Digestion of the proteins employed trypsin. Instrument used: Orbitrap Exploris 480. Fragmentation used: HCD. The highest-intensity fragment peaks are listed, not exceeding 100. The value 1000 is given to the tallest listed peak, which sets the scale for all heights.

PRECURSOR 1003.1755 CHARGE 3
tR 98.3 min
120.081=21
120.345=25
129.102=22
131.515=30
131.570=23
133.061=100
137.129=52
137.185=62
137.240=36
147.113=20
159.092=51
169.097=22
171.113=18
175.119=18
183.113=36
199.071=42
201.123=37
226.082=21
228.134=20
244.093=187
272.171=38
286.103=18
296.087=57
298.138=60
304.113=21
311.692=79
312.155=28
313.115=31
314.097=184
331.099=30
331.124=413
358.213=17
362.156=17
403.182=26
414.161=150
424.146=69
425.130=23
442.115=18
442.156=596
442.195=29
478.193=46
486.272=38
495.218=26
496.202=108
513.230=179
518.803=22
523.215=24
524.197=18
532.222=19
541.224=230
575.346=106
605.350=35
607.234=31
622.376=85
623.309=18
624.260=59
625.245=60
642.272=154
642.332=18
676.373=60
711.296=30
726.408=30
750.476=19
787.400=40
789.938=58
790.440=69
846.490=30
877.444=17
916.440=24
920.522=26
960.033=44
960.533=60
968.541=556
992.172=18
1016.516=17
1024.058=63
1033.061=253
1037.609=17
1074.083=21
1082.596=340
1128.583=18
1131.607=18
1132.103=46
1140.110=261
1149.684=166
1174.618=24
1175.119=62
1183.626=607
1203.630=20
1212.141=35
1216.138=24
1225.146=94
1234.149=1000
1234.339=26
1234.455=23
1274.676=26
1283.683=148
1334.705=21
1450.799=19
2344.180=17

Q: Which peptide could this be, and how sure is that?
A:
#1 [-17.0265]-QSDQVTSDVEPFIQVSDIGQTKPPRPR - 0.99

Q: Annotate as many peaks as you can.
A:
120.08	imm F
171.11	internal-IG
175.12	y1
183.11	internal-VT-H2O
199.07	b2
201.12	internal-VT
228.13	internal-QV
244.09	internal-DQ
272.17	y2
286.10	a3
296.09	b3-H2O
304.11	internal-TSD
311.69	y5(2+)
313.12	internal-SDQ-H2O
314.10	b3
331.12	internal-SDQ
358.21	internal-PFI
403.18	internal-VTSD
414.16	a4
424.15	b4-H2O
425.13	b4-NH3
442.16	b4
486.27	internal-PFIQ
513.23	a5
518.80	y9(2+)
523.22	b5-H2O
524.20	b5-NH3
541.22	b5
575.35	y10(2+)
605.35	y5-NH3
622.38	y5
624.26	b6-H2O
625.25	b6-NH3
642.27	b6
676.37	y12(2+)
711.30	b7-H2O
750.48	y6
789.94	y14(2+)
790.44	y14(2+) isotope
960.03	y17-NH3(2+)
960.53	y17-NH3(2+) isotope
968.54	y17(2+)
1024.06	y18-H2O(2+)
1033.06	y18(2+)
1074.08	y19-NH3(2+)
1082.60	y19(2+)
1140.11	y20(2+)
1149.68	y10
1174.62	y21-H2O(2+)
1175.12	y21-NH3(2+)
1183.63	y21(2+)
1225.15	y22-H2O(2+)
1234.15	y22(2+)
1274.68	y23-H2O(2+)
1283.68	y23(2+)
1334.71	y12-NH3
1450.80	y13